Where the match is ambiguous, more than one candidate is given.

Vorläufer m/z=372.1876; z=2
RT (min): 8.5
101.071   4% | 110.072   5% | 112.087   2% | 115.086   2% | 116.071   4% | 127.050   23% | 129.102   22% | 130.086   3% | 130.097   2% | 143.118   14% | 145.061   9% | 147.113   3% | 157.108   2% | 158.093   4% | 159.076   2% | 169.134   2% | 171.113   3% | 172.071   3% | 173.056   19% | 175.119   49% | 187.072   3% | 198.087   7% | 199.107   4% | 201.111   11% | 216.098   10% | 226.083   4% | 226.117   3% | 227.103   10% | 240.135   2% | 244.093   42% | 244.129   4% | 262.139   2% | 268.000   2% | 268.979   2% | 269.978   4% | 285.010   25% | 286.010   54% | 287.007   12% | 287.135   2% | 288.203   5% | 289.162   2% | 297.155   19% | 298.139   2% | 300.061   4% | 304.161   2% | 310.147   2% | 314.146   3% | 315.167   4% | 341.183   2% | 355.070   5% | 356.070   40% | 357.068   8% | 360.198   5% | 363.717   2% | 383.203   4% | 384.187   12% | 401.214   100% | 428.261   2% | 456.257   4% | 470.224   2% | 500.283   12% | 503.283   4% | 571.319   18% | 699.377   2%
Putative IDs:
* GDAVPER (prob. 0.99)
Modifications: none; Chemical formula: C30H50N10O12; Precursor error: -0.4 ppm; Explained intensity: 51%; Bonds covered: 5 of 6
Assigned peaks: 401.214 is y3, 175.119 is y1, 244.093 is b3, 173.056 is b2, 571.319 is y5, 143.118 is int(AV-CO), 500.283 is y4, 384.187 is y3-NH3, 216.098 is a3, 227.103 is int(PE), 145.061 is a2, 199.107 is int(PE-CO), 158.093 is y1-NH3, 226.083 is b3-H2O, 383.203 is y3-H2O, 171.113 is int(AV), 187.072 is int(DA), 304.161 is y2, 112.087 is R-NH3 immonium, 157.108 is y1-H2O, 287.135 is y2-NH3, 159.076 is int(DA-CO)

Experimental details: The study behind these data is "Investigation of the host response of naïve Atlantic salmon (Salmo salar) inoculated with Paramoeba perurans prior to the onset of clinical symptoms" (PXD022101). Sample from Salmo salar. Sample conditions: material: blood serum. Peptides were produced with trypsin as the protease. The instrument in this experiment was Q Exactive; ions were fragmented by HCD.